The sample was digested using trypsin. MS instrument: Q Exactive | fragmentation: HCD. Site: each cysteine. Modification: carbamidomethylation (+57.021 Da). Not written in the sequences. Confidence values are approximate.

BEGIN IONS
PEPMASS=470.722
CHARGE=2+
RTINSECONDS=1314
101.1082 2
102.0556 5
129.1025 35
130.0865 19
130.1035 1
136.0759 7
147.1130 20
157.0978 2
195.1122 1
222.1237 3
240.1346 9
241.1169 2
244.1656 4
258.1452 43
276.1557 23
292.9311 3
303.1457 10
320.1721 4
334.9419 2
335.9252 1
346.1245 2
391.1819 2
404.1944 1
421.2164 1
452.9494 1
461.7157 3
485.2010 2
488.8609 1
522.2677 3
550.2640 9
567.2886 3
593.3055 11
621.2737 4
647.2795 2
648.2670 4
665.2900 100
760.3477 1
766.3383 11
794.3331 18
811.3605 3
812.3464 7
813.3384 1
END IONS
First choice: YRTEDEK - almost certain
Modified residues: none; Formula: C39H61N11O16; Monoisotopic mass: 939.4298 Da; Matched intensity: 85%; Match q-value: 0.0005
Fragment annotation: 147.11 y1; 276.16 y2; 391.18 y3; 621.27 y5; 320.17 b2; 421.22 b3; 550.26 b4; 665.29 b5; 794.33 b6; 129.10 y1-H2O; 130.09 y1-NH3; 258.15 y2-H2O; 760.35 y6-NH3; 303.15 b2-NH3; 404.19 b3-NH3; 647.28 b5-H2O; 648.27 b5-NH3; 522.27 a4; 766.34 a6; 461.72 precursor-H2O++; 346.12 internal-TED; 101.11 immonium K; 102.06 immonium E; 136.08 immonium Y